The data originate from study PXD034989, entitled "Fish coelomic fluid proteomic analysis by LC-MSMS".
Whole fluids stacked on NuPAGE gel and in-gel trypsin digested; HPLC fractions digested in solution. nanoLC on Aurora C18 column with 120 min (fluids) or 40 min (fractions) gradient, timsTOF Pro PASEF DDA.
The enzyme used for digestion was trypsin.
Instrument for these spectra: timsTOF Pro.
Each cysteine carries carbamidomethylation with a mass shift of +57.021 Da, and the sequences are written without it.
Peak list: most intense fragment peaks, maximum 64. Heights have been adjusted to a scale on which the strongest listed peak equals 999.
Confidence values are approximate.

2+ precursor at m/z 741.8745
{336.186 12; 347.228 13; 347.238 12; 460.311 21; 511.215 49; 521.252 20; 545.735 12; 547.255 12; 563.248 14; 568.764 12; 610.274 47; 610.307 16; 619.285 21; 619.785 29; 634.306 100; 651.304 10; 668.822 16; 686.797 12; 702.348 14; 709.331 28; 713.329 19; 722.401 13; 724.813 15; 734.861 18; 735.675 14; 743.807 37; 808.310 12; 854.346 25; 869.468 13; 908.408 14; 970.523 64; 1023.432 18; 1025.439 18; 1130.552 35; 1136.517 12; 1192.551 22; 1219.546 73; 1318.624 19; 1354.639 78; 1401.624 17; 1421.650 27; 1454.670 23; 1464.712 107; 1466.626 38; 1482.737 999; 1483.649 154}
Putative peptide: KSHCTFFDLTVK, 0.99
Modifications: only the fixed ones; Formula: C67H103N17O19S; Error: +0.5 ppm; Share of listed intensity explained: 70%; Cleavages seen: 11 of 11; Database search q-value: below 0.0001; Observed mass: 1481.734 Da
Marked peaks:
  347.228 y3
  460.311 y4
  511.215 TFFD internal
  568.764 b9²⁺
  610.274 b10-H2O²⁺
  619.285 b10²⁺
  619.785 b10²⁺ M+1
  634.306 y10²⁺
  668.822 b11²⁺
  722.401 y6
  869.468 y7
  908.408 b7
  970.523 y8
  1023.432 b8
  1130.552 y9
  1136.517 b9
  1219.546 b10-H2O
  1318.624 b11-H2O
  1354.639 y11
  1482.737 parent